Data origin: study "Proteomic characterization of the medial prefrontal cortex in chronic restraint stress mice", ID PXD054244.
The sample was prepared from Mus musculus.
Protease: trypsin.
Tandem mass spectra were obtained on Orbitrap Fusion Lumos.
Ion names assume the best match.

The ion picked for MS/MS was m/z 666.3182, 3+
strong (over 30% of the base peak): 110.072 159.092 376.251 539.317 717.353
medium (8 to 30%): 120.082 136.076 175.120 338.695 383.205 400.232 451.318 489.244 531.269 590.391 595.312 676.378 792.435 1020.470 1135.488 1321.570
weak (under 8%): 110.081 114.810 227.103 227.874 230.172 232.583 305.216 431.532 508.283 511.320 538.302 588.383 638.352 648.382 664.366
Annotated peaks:
* 175.120 = y1
* 400.232 = y4
* 531.269 = y5
* 717.353 = y6
* 1020.470 = y9
* 1135.488 = y10
* 1321.570 = y11
* 376.251 = b1
* 539.317 = b2
* 676.378 = b3
* 338.695 = b3++
* 489.244 = b5++
* 383.205 = y4-NH3
* 511.320 = a2
* 648.382 = a3
* 110.072 = immonium H
* 136.076 = immonium Y
* 159.092 = immonium W
* 305.216 = intact tag
Peptide call: [TMTpro]-AYHWDTSDWMPGAR 0.99
Mods: a TMTpro tag on the N-terminus; Elemental formula: C84[13C]7H126N22[15N]2O25S; Precursor mass error: +5.3 ppm; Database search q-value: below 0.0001; Precursor neutral mass: 1995.933 Da; Order taken from the database: T6-D8, P11-A13